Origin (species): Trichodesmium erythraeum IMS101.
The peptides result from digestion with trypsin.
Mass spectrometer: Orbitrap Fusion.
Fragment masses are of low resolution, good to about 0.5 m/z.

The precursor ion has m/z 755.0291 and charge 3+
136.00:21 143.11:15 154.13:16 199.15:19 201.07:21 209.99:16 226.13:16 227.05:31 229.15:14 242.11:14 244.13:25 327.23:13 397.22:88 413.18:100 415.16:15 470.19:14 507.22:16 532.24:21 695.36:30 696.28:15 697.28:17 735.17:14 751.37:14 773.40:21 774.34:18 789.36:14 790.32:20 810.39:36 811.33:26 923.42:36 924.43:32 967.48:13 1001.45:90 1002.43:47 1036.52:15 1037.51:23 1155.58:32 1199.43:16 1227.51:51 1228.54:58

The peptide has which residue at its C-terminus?
That is lysine (K).

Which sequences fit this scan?
1) DLFRPC(cam)PDPEIIDTSC(cam)SLK (0.99)

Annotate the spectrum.
507.22 -> y(4); 695.36 -> y(6) +TS; 810.39 -> y(7) +D; 923.42 -> y(8) +I; 1036.52 -> y(9) +I; 229.15 -> b(2) +DL; 532.24 -> b(4) +FR; 789.36 -> b(6) +PC(cam); 1001.45 -> b(8) +PD; 1227.51 -> b(10) +PE; 242.11 -> y(2)-H2O; 201.07 -> a(2); 696.28 -> y(6) isotope

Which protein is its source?
Uncharacterized protein (Tery_1453, Q115T1), residues 168 to 186.

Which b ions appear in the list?
b2, b4, b6, b8 and b10.

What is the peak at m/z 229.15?
The signal at m/z 229.15 corresponds to b(2), namely the first 2 residues (DL), charge 1+.

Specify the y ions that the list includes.
y4, y6, y7, y8 and y9.